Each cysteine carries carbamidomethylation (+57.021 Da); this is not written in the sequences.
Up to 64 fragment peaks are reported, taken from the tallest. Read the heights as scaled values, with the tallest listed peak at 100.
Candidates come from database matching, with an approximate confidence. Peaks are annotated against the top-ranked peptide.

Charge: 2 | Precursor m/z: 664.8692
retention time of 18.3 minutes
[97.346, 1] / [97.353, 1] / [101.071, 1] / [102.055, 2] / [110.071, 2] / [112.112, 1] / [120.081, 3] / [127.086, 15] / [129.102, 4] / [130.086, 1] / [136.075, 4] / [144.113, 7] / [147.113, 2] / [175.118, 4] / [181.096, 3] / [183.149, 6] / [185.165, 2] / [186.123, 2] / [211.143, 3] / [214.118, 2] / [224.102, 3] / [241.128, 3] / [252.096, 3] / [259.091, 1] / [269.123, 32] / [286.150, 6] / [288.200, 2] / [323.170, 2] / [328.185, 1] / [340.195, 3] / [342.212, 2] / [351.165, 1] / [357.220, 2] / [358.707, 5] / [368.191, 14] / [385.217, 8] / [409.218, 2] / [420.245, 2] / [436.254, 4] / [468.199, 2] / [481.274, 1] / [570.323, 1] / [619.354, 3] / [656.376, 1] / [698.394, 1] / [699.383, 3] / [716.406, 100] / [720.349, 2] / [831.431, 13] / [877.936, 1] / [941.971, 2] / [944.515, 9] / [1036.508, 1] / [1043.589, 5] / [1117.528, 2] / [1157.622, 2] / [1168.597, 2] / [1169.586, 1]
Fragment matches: immonium Y (136.075); a1 (144.113); y1 (175.118); PI-CO internal (183.149); NV-CO internal (186.123); PI internal (211.143); NV internal (214.118); b2-NH3 (269.123); b2 (286.150); VID internal (328.185); a3 (357.220); y6 2+ (358.707); b3-NH3 (368.191); b3 (385.217); y3 (409.218); b4-NH3 (481.274); y5 (619.354); y6-NH3 (699.383); y6 (716.406); y7 (831.431); y8 (944.515); y9 (1043.589); y10 (1157.622)
Assignment: K(+43.01)NVIDPPIYAR
Confidence: 85%
Mass error: -0.7 ppm
Share of listed intensity explained: 74%
Cleavages seen: 8 of 10
From protein: EGF-like repeat and discoidin I-like domain-containing protein 3 (EDIL3, A0A8C0Q139)
Protein's organism: Canis lupus
Observed mass: 1327.724 Da
Residues the ladder does not order: P7-I8, Y9-A10

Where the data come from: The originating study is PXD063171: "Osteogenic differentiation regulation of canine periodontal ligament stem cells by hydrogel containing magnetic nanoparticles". The sample under study is from Canis lupus lupus. The sample: material: periodontal ligament stem cells. Peptides were generated by digestion with trypsin. The instrument used was Q Exactive.